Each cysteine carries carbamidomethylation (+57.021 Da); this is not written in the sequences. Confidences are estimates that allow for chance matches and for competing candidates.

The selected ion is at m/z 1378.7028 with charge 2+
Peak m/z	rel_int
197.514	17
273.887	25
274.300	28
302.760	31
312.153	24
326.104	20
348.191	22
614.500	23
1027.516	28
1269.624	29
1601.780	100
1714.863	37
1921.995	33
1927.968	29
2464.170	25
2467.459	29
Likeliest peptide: EFPVDGALNVLGQFLESNLEHVSNK (confidence 90%)
Mods: none; Precursor error: +3.4 ppm; Intensity explained: 54%; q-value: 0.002; Neutral mass: 2755.391 Da; Order not shown by the fragments: E1-L8, N9-V10, G12-F14, L15-E16, S17-V22, S23-K25
Annotated peaks:
ion	m/z
y14	1601.780
y15	1714.863
y11	1269.624
y17	1927.968
y9	1027.516
int(PVD)	312.153
y3	348.191

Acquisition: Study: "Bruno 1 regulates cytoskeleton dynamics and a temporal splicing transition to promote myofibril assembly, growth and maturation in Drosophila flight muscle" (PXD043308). organism=Drosophila melanogaster. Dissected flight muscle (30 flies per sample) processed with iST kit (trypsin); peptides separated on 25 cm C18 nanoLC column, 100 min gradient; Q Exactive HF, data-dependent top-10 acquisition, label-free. Recorded for this sample: material: flight muscle. Proteins were proteolysed with trypsin. Instrument and fragmentation method: Q Exactive HF, HCD.